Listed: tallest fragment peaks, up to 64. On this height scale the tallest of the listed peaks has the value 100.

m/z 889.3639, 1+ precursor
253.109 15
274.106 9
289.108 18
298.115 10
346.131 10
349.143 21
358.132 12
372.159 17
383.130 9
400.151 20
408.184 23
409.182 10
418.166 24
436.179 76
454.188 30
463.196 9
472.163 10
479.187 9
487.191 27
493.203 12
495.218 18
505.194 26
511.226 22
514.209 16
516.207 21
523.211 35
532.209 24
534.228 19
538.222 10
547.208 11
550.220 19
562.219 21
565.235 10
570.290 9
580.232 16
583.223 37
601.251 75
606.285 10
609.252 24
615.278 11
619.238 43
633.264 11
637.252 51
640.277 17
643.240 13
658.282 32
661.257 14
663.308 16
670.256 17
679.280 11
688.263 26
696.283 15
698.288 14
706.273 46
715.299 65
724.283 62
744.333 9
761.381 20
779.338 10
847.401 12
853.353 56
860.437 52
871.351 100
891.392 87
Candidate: SSGGFSGGSF
Match confidence: confident
Modified residues: none
Theoretical neutral mass: 888.3614 Da
Intensity explained: 52%
Backbone bonds with an ion: 8 of 9
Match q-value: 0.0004
Protein: Keratin, type I cytoskeletal 10 (KRT10, P13645)
Position in protein: 48-57
Protein's organism: Homo sapiens
Order taken from the database: none
Fragment assignments:
y5+ 454.188
y6+ 601.251
y7+ 658.282
y8+ 715.299
b4+ 289.108
b5+ 436.179
b6+ 523.211
b7+ 580.232
b8+ 637.252
b9+ 724.283
y4-H2O+ 349.143
b5-H2O+ 418.166
b6-H2O+ 505.194
b7-H2O+ 562.219
b8-H2O+ 619.238
b9-H2O+ 706.273
a5+ 408.184
a6+ 495.218
a8+ 609.252
a9+ 696.283
prec-H2O+ 871.351
a5+ isotope 409.182

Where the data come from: Sampled organism(s): Homo sapiens. The workflow contained no protease digestion step. Source instrument: Bruker Daltonics timsTOF series.